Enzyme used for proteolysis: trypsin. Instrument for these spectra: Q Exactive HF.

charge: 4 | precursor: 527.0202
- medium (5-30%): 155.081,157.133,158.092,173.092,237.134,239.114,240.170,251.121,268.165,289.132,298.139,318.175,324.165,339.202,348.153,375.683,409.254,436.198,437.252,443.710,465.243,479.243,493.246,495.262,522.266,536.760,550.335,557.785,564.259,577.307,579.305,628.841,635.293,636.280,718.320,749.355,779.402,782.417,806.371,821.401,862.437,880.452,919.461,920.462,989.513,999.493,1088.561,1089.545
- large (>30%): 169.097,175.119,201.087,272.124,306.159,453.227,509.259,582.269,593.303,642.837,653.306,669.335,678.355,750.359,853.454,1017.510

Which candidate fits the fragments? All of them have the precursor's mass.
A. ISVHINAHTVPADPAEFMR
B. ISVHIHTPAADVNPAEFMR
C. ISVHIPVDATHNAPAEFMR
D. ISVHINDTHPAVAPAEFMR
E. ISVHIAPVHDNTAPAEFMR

Choose D, ISVHINDTHPAVAPAEFMR.

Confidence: 99%
Fragment annotation: 158.092 [y1-NH3], 169.097 [int PA], 173.092 [int AE-CO], 175.119 [y1], 201.087 [int AE], 237.134 [int VH], 239.114 [int TH], 268.165 [int PAV], 289.132 [y2-NH3], 298.139 [int PAE], 306.159 [y2], 324.165 [int SVH], 339.202 [int PAVA], 348.153 [int AEF], 375.683 [y6++], 409.254 [a4], 436.198 [y3-NH3], 437.252 [b4], 453.227 [y3], 509.259 [b9++], 550.335 [b5], 557.785 [b10++], 564.259 [y4-H2O], 582.269 [y4], 593.303 [b11++], 635.293 [y5-H2O], 636.280 [y5-NH3], 642.837 [b12++], 653.306 [y5], 678.355 [b13++], 750.359 [y6], 779.402 [b7], 821.401 [y7], 862.437 [b8-H2O], 880.452 [b8], 920.462 [y8], 989.513 [a9], 999.493 [b9-H2O], 1017.510 [b9], 1088.561 [y10]